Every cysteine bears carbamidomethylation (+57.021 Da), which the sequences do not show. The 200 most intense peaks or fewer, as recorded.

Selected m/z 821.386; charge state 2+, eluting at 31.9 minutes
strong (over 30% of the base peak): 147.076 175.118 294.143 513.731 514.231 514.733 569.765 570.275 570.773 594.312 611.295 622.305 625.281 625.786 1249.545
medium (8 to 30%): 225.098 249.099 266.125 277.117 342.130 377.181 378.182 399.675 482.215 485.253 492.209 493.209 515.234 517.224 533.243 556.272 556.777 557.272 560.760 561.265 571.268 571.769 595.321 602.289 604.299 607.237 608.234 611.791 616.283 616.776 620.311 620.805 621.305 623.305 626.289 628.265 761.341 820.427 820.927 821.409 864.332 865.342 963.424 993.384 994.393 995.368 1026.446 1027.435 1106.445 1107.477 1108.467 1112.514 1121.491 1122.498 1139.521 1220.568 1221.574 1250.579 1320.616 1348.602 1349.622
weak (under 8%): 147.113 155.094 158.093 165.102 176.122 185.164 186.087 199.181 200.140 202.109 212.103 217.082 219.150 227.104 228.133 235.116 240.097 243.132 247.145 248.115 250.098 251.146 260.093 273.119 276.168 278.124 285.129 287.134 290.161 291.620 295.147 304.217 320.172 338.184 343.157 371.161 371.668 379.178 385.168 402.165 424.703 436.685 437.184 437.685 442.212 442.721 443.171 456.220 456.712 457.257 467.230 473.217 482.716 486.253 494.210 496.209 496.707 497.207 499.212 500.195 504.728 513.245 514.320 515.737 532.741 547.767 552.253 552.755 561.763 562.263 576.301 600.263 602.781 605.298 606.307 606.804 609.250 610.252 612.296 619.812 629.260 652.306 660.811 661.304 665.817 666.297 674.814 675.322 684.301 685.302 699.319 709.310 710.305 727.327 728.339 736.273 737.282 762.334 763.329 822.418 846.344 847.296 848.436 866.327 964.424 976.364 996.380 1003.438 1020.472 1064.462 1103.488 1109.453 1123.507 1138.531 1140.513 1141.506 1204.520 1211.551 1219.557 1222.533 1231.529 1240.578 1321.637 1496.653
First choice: HSLFHPEDTGQVFQ
ID confidence: 0.99
Backbone bonds with an ion: 11 of 13; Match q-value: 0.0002; Source protein: Prostate-specific antigen (KLK3, P07288); Residues: 78-91; Measured neutral mass: 1640.757 Da; Cleavage: one end was not made by the enzyme
Assignments: y1 147.076 | b2 225.098 | y2-NH3 277.117 | TGQ internal 287.134 | y2 294.143 | y2 iso1 295.147 | b3-H2O 320.172 | b3 338.184 | PED internal 342.130 | b7^2 424.703 | PEDT internal 443.171 | b4-H2O 467.230 | b8-H2O^2 473.217 | b8^2 482.215 | b8^2 iso1 482.716 | b4 485.253 | b4 iso1 486.253 | PEDTG internal 500.195 | b9^2 532.741 | b9^2 iso1 533.243 | b10-H2O^2 552.253 | b10-H2O^2 iso1 552.755 | y5-NH3 561.265 | y5-NH3 iso1 562.263 | a5 594.312 | a5 iso1 595.321 | b5-H2O 604.299 | b5-H2O iso1 605.298 | b11-H2O^2 616.283 | b11-NH3^2 616.776 | b5 622.305 | b5 iso1 623.305 | b11^2 625.281 | b11^2 iso1 625.786 | b11^2 iso2 626.289 | b12-H2O^2 665.817 | b12-NH3^2 666.297 | b12^2 674.814 | b8 963.424 | b8 iso1 964.424 | y9-NH3 1003.438 | y9 1020.472 | b9 1064.462 | b10-H2O 1103.488 | b10 1121.491 | b10 iso1 1122.498 | b10 iso2 1123.507 | y10-H2O 1139.521 | b11-H2O 1231.529 | b11 1249.545 | b12 1348.602

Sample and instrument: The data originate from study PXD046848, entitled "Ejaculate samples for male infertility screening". Species: Homo sapiens. The study compares the proteome of whole ejaculate with the proteomes of seminal plasma and spermatozoa separated from the same ejaculate. The aim is to judge whether ejaculate can serve as a simple specimen for protein markers of male fertility. Semen came from three healthy normozoospermic fertile donors; each fraction was measured by label-free shotgun proteomics with technical replicate injections. Sample details: material: whole ejaculate; clinical group: healthy normozoospermic fertile. The digest was prepared with trypsin. Spectrometer: Q Exactive HF.